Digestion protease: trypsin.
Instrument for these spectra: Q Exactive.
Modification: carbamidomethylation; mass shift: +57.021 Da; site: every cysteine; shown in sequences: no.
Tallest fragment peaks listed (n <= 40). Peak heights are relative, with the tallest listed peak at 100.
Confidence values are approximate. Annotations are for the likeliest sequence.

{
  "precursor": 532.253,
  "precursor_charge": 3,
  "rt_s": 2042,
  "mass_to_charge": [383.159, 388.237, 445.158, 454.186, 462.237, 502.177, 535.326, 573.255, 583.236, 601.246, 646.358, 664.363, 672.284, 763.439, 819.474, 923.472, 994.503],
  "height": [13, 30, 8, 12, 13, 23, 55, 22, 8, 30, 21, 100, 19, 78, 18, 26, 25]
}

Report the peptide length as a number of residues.
15 residues long.

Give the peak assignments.
445.158: b4; 462.237: y8^2+; 502.177: b5; 535.326: y5; 573.255: a6; 583.236: b6-H2O; 601.246: b6; 646.358: y6-H2O; 664.363: y6; 672.284: b7; 763.439: y7; 923.472: y8; 994.503: y9

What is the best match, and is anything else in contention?
AEEDGVACVEFIAGK (99%)

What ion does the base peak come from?
The peak at m/z 664.363 is the ion y6, which here means the last 6 residues (EFIAGK), charge 1+.

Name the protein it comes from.
Dihydrolipoyl dehydrogenase 1, mitochondrial (LPD1, Q9M5K3), residues 365 to 379; number of other genes with the same peptide: 3.

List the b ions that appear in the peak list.
b4, b5, b6 and b7.